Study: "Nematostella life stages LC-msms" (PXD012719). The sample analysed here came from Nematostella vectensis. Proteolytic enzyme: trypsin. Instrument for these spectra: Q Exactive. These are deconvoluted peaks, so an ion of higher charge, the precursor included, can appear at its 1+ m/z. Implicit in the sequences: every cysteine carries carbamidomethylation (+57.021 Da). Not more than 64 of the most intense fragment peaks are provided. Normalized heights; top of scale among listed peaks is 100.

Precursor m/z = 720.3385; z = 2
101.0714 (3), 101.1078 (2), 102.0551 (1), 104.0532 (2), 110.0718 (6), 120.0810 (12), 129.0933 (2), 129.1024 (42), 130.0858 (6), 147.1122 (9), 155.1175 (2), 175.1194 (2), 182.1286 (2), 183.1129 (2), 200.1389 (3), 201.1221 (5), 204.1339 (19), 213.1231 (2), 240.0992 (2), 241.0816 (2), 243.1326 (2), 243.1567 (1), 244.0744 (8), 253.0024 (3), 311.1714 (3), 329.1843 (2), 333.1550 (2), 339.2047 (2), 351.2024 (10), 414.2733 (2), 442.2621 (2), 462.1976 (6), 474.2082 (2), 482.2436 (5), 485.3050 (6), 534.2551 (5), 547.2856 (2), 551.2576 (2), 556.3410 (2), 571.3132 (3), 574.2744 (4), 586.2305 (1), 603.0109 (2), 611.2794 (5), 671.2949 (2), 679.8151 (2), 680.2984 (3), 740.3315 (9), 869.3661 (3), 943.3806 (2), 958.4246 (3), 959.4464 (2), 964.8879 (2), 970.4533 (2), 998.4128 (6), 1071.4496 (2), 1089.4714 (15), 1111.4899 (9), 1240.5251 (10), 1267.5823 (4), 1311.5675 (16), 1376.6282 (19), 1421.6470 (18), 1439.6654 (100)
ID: KAELEEEEMFGK
Probability: 99%
Elemental formula: C62H98N14O23S
Theoretical neutral mass: 1438.6650 Da
Precursor error: -1.8 ppm
Source protein: Eukaryotic translation initiation factor 4 gamma 2 (NEMVEDRAFT_v1g130495, A7ST03)
Protein positions: 121-132
Organism: Nematostella vectensis
Order taken from the database: none
Peak annotations:
101.0714 3 ?
101.1078 2 a1
102.0551 1 Imm-E
104.0532 2 Imm-M
110.0718 6 ?
120.0810 12 Imm-F
129.0933 2 ?
129.1024 42 y1-H2O
130.0858 6 y1-NH3
147.1122 9 y1
155.1175 2 ?
175.1194 2 ?
182.1286 2 b2-H2O
183.1129 2 b2-NH3
200.1389 3 b2
201.1221 5 ?
204.1339 19 y2
213.1231 2 ?
240.0992 2 ?
241.0816 2 ?
243.1326 2 ?
243.1567 1 ?
244.0744 8 ?
253.0024 3 ?
311.1714 3 b3-H2O
329.1843 2 b3
333.1550 2 ?
339.2047 2 ?
351.2024 10 y3
414.2733 2 ?
442.2621 2 b4
462.1976 6 ?
474.2082 2 ?
482.2436 5 y4
485.3050 6 ?
534.2551 5 ?
547.2856 2 ?
551.2576 2 ?
556.3410 2 ?
571.3132 3 b5
574.2744 4 ?
586.2305 1 ?
603.0109 2 ?
611.2794 5 y5
671.2949 2 ?
679.8151 2 ?
680.2984 3 ?
740.3315 9 y6
869.3661 3 y7
943.3806 2 ?
958.4246 3 b8
959.4464 2 ?
964.8879 2 ?
970.4533 2 ?
998.4128 6 y8
1071.4496 2 b9-H2O
1089.4714 15 b9
1111.4899 9 y9
1240.5251 10 y10
1267.5823 4 ?
1311.5675 16 y11
1376.6282 19 ?
1421.6470 18 ?
1439.6654 100 precursor